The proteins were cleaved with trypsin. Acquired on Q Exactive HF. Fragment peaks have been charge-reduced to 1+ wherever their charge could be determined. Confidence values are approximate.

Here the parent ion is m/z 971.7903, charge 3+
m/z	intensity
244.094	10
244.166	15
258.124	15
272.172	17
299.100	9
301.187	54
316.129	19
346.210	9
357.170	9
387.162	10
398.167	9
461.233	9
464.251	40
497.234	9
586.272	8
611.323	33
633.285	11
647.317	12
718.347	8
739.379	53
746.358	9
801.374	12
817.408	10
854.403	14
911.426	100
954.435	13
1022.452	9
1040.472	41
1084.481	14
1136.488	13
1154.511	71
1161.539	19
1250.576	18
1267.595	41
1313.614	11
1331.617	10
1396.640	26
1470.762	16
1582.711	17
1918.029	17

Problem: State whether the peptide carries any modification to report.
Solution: None to report.

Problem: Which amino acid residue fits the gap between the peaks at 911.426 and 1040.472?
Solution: The residue matching the gap of 129.046 is glutamate (E), residue mass 129.043.

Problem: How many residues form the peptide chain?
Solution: The peptide is 28 residues long.

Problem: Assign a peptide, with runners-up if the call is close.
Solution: {"VALDEFAATEGGVAWELNEGDGAFYGPK": "99%"}

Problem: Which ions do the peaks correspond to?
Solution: 244.094 internal NE, 244.166 y2, 258.124 internal AW, 301.187 y3, 316.129 internal WE, 464.251 y4, 611.323 y5, 739.379 y7, 817.408 b8, 854.403 y8, 911.426 y9, 1022.452 y10-H2O, 1040.472 y10, 1136.488 y11-H2O, 1154.511 y11, 1161.539 b12, 1250.576 y12-NH3, 1267.595 y12, 1396.640 y13, 1582.711 y14

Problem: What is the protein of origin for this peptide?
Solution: threonine--tRNA ligase (BJF96_g10017, A0A2J8FLJ8), residues 531 to 558.